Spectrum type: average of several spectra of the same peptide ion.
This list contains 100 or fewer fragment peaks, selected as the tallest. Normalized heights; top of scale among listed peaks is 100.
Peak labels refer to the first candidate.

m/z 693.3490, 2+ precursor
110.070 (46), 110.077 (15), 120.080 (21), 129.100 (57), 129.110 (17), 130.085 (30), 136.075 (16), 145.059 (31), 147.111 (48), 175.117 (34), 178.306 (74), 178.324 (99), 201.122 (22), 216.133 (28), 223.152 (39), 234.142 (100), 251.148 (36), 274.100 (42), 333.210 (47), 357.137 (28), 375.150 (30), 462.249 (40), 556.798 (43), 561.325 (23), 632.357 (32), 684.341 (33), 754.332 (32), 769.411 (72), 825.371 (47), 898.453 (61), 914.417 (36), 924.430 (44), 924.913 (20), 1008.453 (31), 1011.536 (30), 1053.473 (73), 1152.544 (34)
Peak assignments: imm. H 110.070 | y1-H2O 129.100 | y1-NH3 130.085 | b2 145.059 | y1 147.111 | y2-H2O 216.133 | y2 234.142 | b3 274.100 | y3 333.210 | b4-H2O 357.137 | b4 375.150 | y4 462.249 | y10(2+) 556.798 | y5 561.325 | y6 632.357 | precursor-H2O(2+) 684.341 | b7 754.332 | y7 769.411 | b8 825.371 | y8 898.453 | b9 924.430 | y9 1011.536 | b10 1053.473 | b11 1152.544
What it could be:
#1 SGETLEHAVEVSK (99%)
Modifications: none
Elemental formula: C58H96N16O23
Calculated mass: 1384.6834 Da
Intensity explained: 70%
Bonds covered: 11 of 12

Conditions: Material from Escherichia coli was analysed. MS/MS fragmentation: HCD.